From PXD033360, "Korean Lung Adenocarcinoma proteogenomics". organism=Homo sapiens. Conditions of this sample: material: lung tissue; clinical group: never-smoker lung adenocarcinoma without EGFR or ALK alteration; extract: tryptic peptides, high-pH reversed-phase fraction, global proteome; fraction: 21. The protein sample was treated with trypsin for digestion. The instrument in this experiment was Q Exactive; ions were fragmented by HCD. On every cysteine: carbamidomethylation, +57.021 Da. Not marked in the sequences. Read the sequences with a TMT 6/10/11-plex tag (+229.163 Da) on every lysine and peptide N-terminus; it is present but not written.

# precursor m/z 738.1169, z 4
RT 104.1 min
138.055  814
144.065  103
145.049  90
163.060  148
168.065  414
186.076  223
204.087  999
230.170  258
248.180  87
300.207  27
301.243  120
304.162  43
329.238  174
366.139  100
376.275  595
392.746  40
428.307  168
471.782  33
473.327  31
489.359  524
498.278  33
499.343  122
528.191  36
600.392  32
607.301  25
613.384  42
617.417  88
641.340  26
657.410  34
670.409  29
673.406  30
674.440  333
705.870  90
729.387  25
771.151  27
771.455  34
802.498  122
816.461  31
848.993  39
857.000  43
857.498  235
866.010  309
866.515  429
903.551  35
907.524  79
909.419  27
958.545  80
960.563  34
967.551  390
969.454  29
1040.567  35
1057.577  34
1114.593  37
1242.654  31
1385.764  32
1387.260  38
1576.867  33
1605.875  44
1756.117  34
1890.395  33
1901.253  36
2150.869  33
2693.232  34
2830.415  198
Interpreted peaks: 376.275 [y1+], 489.359 [y2+], 617.417 [y3+], 674.440 [y4+], 802.498 [y5+], 903.551 [y6+], 960.563 [y7+], 329.238 [b1+], 428.307 [b2+], 499.343 [b3+], 613.384 [b4+], 670.409 [b5+], 771.455 [b6+], 1057.577 [b9+], 1114.593 [b10+], 1242.654 [b11+], 600.392 [y3-NH3+], 657.410 [y4-NH3+], 471.782 [y7-H2O++], 1385.764 [y12-NH3+], 301.243 [a1+], 138.055 [HexNAc fragment], 144.065 [HexNAc fragment], 168.065 [HexNAc-2H2O], 186.076 [HexNAc-H2O], 204.087 [HexNAc], 366.139 [HexHexNAc], 528.191 [Hex2HexNAc], 866.010 [Y0++], 967.551 [Y1++], 230.170 [cleaved tag], 866.515 [Y0++ isotope]
Match: VVANGTGTQGQLK with an N-glycan of about 1216 Da, composition not settled, taking the precursor as the M+2 isotope peak, 90%
Neutral mass: 2948.438 Da